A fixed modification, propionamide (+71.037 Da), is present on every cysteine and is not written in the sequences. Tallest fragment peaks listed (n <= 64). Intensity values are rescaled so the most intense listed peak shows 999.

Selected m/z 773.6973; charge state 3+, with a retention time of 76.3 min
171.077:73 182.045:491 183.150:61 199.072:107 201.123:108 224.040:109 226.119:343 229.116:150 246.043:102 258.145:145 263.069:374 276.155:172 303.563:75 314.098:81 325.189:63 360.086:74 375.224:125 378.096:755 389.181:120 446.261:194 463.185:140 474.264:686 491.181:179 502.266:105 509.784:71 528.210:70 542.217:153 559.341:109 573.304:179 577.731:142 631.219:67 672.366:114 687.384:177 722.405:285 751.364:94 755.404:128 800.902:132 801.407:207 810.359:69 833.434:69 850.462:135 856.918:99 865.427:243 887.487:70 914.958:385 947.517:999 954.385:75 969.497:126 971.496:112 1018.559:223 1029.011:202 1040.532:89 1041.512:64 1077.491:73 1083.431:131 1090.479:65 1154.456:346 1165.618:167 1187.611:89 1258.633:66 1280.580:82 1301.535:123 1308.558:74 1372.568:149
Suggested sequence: DM[Oxidation]DLVEVNEAFAPQYLAVEK and a sodium ion in place of a proton (+21.982 Da), position not fixed by the fragments
Posterior probability: 0.90
Species: Bos taurus
Fragment annotation: {"b2-64": 199.072, "internal DL-28": 201.123, "internal PQ": 226.119, "internal DL": 229.116, "y2-18": 258.145, "b2": 263.069, "y2": 276.155, "b3-64": 314.098, "b3-18": 360.086, "y3": 375.224, "b3": 378.096, "internal PQY": 389.181, "y4": 446.261, "a4": 463.185, "y8(2+)": 474.264, "b4": 491.181, "internal PQYL": 502.266, "y9(2+)": 509.784, "y5": 559.341, "internal PQYLA": 573.304, "internal PQYLAV": 672.366, "y6": 722.405, "y13(2+)": 751.364, "y14(2+)": 800.902, "y14(2+) M+1": 801.407, "y7-17": 833.434, "y7": 850.462, "y15-17(2+)": 856.918, "y15(2+)": 865.427, "y16(2+)": 914.958, "y8": 947.517, "y17(2+)": 971.496, "y9": 1018.559, "y18(2+)": 1029.011, "b9": 1083.431, "b10": 1154.456, "y10": 1165.618, "b11": 1301.535, "b12": 1372.568}

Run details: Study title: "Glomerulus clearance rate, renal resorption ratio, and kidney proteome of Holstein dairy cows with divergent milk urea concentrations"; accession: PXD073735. The sample under study is from Bos taurus. Recorded for this sample: strain: German Holstein; material: kidney cortex and medulla; medium: total mixed ration, 15% crude protein. Protease for the digest: trypsin. These spectra were measured on Q Exactive HF.